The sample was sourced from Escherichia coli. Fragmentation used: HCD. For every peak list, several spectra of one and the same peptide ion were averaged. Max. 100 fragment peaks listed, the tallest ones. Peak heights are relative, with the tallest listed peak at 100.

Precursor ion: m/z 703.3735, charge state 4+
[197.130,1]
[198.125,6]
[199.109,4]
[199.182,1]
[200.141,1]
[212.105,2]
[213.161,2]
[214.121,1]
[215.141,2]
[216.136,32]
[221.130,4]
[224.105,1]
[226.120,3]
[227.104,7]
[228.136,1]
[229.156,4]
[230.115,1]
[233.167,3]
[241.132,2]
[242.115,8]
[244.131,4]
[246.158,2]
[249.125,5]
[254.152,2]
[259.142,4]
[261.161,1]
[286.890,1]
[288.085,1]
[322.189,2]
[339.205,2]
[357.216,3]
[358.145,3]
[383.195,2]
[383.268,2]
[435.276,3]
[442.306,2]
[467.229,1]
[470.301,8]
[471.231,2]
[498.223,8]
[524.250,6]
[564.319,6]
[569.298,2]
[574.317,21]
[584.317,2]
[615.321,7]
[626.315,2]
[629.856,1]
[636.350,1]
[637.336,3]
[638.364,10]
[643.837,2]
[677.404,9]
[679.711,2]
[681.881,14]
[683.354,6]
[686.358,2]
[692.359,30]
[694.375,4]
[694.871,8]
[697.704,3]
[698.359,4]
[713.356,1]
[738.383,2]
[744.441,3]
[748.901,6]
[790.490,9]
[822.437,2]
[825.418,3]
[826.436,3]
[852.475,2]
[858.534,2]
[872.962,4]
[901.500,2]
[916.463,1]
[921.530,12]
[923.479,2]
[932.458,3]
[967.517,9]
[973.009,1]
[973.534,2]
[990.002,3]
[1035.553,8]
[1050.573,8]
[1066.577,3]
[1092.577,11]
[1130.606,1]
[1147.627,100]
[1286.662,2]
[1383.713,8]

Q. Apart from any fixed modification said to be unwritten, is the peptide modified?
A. No modifications to list.

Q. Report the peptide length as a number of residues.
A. 26 residues.

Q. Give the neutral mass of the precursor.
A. 2809.465 Da, found by subtracting 1.00728 from the m/z and multiplying the difference by 4.

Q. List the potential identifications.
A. {"DKLLPLGDDVTFIPGHGPLSTLGYER": "confident"}

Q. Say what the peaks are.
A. 467.229 y3, 524.250 y4, 637.336 y5, 738.383 y6, 825.418 y7, 1035.553 y9, 1092.577 y10, 615.321 y11^2, 1286.662 y12, 643.837 y12^2, 1383.713 y13, 692.359 y13^2, 748.901 y14^2, 822.437 y15^2, 872.962 y16^2, 244.131 b2, 357.216 b3, 470.301 b4, 967.517 b9, 1066.577 b10, 584.317 b11^2, 683.354 y13-18^2, 226.120 b2-18, 227.104 b2-17, 339.205 b3-18, 216.136 a2, 442.306 a4, 288.085 internal-GDD, 383.195 internal-PLGD, 498.223 internal-PLGDD

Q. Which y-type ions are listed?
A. y3, y4, y5, y6, y7, y9, y10, y11, y12, y13, y14, y15 and y16.

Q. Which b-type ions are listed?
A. b2, b3, b4, b9, b10 and b11.

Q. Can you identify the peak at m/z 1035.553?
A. m/z 1035.553 is identified as y9, representing the last 9 residues (PLSTLGYER), charge 1+.